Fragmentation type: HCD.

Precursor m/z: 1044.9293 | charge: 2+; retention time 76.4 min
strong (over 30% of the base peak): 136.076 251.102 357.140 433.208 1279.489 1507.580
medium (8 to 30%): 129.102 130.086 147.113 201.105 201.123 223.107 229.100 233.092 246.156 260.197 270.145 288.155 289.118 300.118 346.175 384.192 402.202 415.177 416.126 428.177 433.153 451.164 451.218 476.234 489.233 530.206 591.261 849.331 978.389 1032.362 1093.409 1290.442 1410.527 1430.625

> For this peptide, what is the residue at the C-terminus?
Lysine [K].

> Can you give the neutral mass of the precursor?
From (m/z − 1.00728) × 2 we get 2087.844 Da.

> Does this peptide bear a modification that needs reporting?
No, none to report.

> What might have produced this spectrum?
YSISMPMWDEEEDEEAK - 99%

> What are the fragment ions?
| m/z | ion |
|---|---|
| 147.113 | y1 |
| 476.234 | y4 |
| 591.261 | y5 |
| 978.389 | y8 |
| 1093.409 | y9 |
| 1279.489 | y10 |
| 1410.527 | y11 |
| 1507.580 | y12 |
| 251.102 | b2 |
| 451.218 | b4 |
| 129.102 | y1-H2O |
| 130.086 | y1-NH3 |
| 201.123 | y2-NH3 |
| 233.092 | b2-H2O |
| 346.175 | b3-H2O |
| 433.208 | b4-H2O |
| 223.107 | a2 |
| 201.105 | MP-CO internal |
| 229.100 | MP internal |
| 270.145 | SIS-H2O internal |
| 288.155 | SIS internal |
| 415.177 | PMW internal |
| 433.153 | MWD internal |
| 530.206 | PMWD internal |
| 136.076 | Y immonium |

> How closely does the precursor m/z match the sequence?
The calculated m/z comes out at 1044.9243, for an error of +4.8 ppm.